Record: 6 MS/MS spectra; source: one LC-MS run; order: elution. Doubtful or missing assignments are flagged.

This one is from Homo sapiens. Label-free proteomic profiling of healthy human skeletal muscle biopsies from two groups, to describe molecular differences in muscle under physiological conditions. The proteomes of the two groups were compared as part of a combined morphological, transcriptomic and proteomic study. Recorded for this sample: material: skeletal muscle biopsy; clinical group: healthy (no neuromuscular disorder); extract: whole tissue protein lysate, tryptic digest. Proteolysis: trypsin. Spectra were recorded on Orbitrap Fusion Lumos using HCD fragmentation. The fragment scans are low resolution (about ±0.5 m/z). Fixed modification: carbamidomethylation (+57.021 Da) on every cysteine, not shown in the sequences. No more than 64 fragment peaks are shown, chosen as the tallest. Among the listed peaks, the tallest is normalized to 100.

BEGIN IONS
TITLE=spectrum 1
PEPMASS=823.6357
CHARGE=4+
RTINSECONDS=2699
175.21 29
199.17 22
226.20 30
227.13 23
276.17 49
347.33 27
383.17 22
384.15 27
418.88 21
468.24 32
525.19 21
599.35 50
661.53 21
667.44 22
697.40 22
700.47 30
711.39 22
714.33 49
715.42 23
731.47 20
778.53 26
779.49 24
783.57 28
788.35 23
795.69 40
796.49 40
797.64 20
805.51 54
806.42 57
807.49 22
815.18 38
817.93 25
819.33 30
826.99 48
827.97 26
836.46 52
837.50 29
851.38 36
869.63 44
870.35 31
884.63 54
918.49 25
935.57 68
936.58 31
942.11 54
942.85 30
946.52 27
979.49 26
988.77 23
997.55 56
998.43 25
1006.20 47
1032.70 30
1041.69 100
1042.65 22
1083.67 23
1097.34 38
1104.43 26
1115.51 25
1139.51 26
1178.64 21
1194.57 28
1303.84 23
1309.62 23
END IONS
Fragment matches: 175.21 y1, 199.17 a2, 383.17 y3, 418.88 b9^2, 599.35 y5, 714.33 y6, 715.42 y6 isotope, 783.57 y14^2, 817.93 y15-18^2, 826.99 y15^2, 836.46 b9, 837.50 b9 isotope, 851.38 y7, 884.63 y16^2, 918.49 b10-17, 935.57 b10, 936.58 b10 isotope, 942.11 y17^2, 979.49 y8, 1006.20 y18^2, 1041.69 y19^2, 1194.57 y10, 1309.62 y11
Match: LLGPQNAAAVFQAQDDSGAQDSQQHN(deam)SEHAR
Chance of being right: 0.95

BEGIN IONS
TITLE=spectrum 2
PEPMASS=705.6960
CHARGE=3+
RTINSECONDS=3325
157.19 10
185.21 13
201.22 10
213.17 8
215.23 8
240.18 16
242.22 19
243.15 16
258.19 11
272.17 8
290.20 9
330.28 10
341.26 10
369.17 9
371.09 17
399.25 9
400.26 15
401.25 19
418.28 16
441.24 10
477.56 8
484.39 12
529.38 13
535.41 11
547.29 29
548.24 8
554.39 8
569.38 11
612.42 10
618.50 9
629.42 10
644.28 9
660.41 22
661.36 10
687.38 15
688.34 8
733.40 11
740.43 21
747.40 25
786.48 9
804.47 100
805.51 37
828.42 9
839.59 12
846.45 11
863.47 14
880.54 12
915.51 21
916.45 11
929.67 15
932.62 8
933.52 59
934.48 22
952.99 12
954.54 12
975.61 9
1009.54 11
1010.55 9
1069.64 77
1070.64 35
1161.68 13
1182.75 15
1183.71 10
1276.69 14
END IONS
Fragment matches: 242.22 b2, 272.17 y2-18, 290.20 y2, 400.26 y3-18, 401.25 y3-17, 418.28 y3, 484.39 b4, 535.41 b9^2, 547.29 y4, 548.24 y4 isotope, 612.42 b5, 660.41 y5, 661.36 y5 isotope, 740.43 b6, 747.40 y6, 786.48 y7-18, 804.47 y7, 805.51 y7 isotope, 839.59 b7, 915.51 y8-18, 933.52 y8, 934.48 y8 isotope, 954.54 b8, 1069.64 b9, 1070.64 b9 isotope, 1161.68 y10, 1182.75 b10, 1183.71 b10 isotope, 1276.69 y11
Match: IKLEQQVDDLEGSLEQE(me)K
Chance of being right: 0.80
Could also be: IKLEQQVDDLEGSLEQEK(me) [0.05]
The fragments leave the site open.

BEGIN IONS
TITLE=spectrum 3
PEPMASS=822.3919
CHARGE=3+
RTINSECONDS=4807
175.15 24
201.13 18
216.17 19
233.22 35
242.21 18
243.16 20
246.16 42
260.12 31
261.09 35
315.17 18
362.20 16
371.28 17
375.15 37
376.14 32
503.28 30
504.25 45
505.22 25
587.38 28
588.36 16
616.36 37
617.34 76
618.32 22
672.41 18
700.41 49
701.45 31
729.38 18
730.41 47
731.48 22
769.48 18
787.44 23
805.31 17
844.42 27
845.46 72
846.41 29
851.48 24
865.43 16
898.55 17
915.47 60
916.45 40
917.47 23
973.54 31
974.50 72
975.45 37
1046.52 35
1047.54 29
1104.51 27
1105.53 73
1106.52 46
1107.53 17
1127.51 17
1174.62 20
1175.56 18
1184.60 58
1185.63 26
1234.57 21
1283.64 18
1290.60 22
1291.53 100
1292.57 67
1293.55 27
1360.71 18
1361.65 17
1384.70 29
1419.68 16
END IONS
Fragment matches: 175.15 y1, 242.21 b2, 246.16 y2, 371.28 b3, 375.15 y3, 504.25 y4, 587.38 b5, 616.36 b11^2, 617.34 y5, 618.32 y5 isotope, 700.41 b6, 730.41 y6, 731.48 y6 isotope, 769.48 b7-18, 787.44 b7, 845.46 y7, 846.41 y7 isotope, 898.55 b8-17, 915.47 b8, 916.45 b8 isotope, 974.50 y8, 975.45 y8 isotope, 1046.52 b9, 1047.54 b9 isotope, 1105.53 y9, 1106.52 y9 isotope, 1174.62 b10, 1175.56 b10 isotope, 1234.57 y10, 1291.53 y11, 1292.57 y11 isotope, 1360.71 b12, 1361.65 b12 isotope, 1419.68 y12
Match: KLETDISQMQGEMEDILQ(deam)EAR
Chance of being right: 0.98

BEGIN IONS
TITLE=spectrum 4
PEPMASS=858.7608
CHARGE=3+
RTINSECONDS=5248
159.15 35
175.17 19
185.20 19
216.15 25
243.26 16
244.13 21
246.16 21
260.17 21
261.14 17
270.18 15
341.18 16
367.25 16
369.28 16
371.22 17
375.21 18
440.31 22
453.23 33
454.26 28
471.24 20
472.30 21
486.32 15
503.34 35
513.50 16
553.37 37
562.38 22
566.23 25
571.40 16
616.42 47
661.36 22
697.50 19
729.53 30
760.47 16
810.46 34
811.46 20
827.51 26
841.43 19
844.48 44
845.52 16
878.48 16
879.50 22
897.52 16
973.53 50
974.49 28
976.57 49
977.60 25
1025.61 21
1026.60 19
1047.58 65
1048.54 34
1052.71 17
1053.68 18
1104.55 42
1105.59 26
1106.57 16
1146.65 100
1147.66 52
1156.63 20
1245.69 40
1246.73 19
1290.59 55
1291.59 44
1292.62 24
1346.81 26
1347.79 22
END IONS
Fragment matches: 175.17 y1, 246.16 y2, 375.21 y3, 486.32 y4-17, 503.34 y4, 513.50 b9^2, 616.42 y5, 697.50 b6, 729.53 y6, 810.46 b7, 811.46 b7 isotope, 827.51 y7-17, 844.48 y7, 845.52 y7 isotope, 879.50 b8-18, 897.52 b8, 973.53 y8, 974.49 y8 isotope, 1025.61 b9, 1104.55 y9, 1105.59 y9 isotope, 1156.63 b10, 1290.59 y11, 1291.59 y11 isotope
Match: KKLETD(-h2o)ISQMQGEMEDILQEAR
Chance of being right: 0.35
Could also be: KKLE(-h2o)TDISQMQGEMEDILQEAR [0.15]; KKLET(-h2o)DISQMQGEMEDILQEAR [0.15]; KKLETDIS(-h2o)QMQGEMEDILQEAR [0.05]
The fragments leave the site open.

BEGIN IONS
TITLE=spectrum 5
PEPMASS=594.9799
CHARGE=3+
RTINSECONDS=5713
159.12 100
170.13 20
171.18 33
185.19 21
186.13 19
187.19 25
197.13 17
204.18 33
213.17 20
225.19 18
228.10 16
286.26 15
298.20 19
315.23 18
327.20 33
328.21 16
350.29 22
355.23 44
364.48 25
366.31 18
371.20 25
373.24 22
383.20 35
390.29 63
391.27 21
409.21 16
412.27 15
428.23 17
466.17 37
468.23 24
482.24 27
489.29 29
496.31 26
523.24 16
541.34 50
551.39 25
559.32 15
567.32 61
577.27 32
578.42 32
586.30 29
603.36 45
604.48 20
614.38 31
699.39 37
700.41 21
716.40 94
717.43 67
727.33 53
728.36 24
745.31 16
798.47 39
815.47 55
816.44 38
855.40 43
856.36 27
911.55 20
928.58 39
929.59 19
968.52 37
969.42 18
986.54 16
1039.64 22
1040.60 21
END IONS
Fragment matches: no ion series assigned
Match: not identified

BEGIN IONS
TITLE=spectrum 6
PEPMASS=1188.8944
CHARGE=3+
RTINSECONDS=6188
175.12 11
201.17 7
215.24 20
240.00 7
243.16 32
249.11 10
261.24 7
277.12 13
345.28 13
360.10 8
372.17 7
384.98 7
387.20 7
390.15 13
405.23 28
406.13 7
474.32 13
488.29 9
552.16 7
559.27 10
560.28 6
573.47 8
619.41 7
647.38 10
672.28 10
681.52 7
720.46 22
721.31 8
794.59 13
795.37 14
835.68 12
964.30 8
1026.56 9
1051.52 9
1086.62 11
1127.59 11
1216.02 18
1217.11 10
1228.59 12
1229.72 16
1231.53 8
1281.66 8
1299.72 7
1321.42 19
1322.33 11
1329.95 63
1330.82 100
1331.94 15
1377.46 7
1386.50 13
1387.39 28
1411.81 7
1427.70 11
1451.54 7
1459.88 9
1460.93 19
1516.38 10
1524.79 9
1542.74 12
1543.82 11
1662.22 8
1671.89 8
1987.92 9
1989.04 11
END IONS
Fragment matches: 175.12 y1, 215.24 a2, 243.16 b2, 345.28 y3, 372.17 b3-18, 390.15 b3, 474.32 y4, 573.47 y5, 619.41 a5, 647.38 b5, 720.46 y6, 721.31 y6 isotope, 1127.59 y9, 1216.02 y21^2, 1228.59 y10, 1299.72 y11, 1329.95 y23^2, 1386.50 y24^2, 1427.70 y12, 1459.88 y25^2, 1524.79 y13-18, 1542.74 y13, 1543.82 y13 isotope, 1662.22 y28^2
Match: IEFEQFLPMMQAISN(deam)NKDQATYEDFVEGLR
Chance of being right: 0.35
Could also be: IEFEQFLPMMQAISNN(deam)KDQATYEDFVEGLR [0.30]; IEFEQFLPMMQ(deam)AISNNKDQATYEDFVEGLR [0.25]
The fragments leave the site open.